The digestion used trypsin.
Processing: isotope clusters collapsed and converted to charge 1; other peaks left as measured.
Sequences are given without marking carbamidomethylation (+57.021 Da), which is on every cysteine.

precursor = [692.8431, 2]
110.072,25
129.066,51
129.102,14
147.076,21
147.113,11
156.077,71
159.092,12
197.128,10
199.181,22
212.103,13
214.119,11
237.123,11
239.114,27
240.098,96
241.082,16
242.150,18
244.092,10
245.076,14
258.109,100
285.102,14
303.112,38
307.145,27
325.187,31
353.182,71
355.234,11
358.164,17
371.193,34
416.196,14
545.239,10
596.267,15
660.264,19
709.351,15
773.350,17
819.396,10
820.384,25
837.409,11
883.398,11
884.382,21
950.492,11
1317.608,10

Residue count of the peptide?
The peptide has 11 residues.

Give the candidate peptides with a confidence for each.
{"EQLIQIDELM(+15.99)H": "99%"}

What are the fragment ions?
110.07 → immonium H
156.08 → y1
239.11 → y2-CH4SO
240.10 → b2-H2O
241.08 → b2-NH3
242.15 → int(QL)
245.08 → int(DE)
258.11 → b2
285.10 → y2-H2O
303.11 → y2
353.18 → b3-H2O
355.23 → int(QLI)
371.19 → b3
416.20 → y3
545.24 → y4
596.27 → y5-CH4SO
660.26 → y5
709.35 → y6-CH4SO
773.35 → y6
837.41 → y7-CH4SO
883.40 → y7-H2O
884.38 → y7-NH3
950.49 → y8-CH4SO

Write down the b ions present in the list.
b2 and b3.

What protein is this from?
Mitochondrial proton/calcium exchanger protein (LOC118276261, A0A2H1VBJ8, Spodoptera frugiperda), residues 606 to 616 (shared; other genes: 1).

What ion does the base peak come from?
The ion b2 accounts for m/z 258.109: the first 2 residues (EQ), charge 1+.

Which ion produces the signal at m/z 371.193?
The identity of the m/z 371.193 peak is b3: the first 3 residues (EQL), charge 1+.